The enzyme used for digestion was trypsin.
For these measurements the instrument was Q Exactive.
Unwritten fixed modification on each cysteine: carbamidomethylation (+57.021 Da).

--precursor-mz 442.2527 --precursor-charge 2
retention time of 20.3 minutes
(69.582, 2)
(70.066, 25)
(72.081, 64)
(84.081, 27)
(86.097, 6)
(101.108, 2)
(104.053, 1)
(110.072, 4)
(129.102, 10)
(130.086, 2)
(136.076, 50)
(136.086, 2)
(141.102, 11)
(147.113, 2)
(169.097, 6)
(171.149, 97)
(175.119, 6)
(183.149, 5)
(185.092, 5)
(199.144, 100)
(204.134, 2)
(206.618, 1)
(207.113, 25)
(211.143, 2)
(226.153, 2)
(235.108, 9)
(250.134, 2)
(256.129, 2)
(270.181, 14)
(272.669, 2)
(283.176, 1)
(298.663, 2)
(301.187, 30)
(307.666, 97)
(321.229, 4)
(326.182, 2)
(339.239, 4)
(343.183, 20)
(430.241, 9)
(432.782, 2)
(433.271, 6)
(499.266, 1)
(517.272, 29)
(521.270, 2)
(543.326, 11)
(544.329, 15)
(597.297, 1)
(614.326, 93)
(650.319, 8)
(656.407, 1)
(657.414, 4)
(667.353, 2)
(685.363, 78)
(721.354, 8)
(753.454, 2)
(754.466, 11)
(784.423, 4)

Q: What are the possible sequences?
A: VVAPSSPAR (confidence 0.99)

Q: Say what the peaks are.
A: 70.066 -> imm. P; 72.081 -> imm. V; 141.102 -> AP-CO internal; 169.097 -> AP internal; 171.149 -> a2; 175.119 -> y1; 185.092 -> PS internal; 199.144 -> b2; 206.618 -> y4-H2O++; 207.113 -> y4-NH3++; 250.134 -> y5-H2O++; 256.129 -> APS internal; 270.181 -> b3; 298.663 -> y6-H2O++; 307.666 -> y6++; 326.182 -> y3-NH3; 343.183 -> y7++; 430.241 -> y4; 499.266 -> y5-H2O; 517.272 -> y5; 597.297 -> y6-NH3; 614.326 -> y6; 667.353 -> y7-H2O; 685.363 -> y7; 784.423 -> y8

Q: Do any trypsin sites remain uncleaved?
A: Zero missed sites.

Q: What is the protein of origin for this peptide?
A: Alpha-ketoacid dehydrogenase subunit beta (F7D13_12855, A0ABX6ELG1, Methylocystis rosea), residues 145 to 153 (shared; other genes: 1).

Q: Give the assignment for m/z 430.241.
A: m/z 430.241 is due to y4, that is, the last 4 residues (SPAR), charge 1+.

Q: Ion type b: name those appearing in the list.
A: b2 and b3.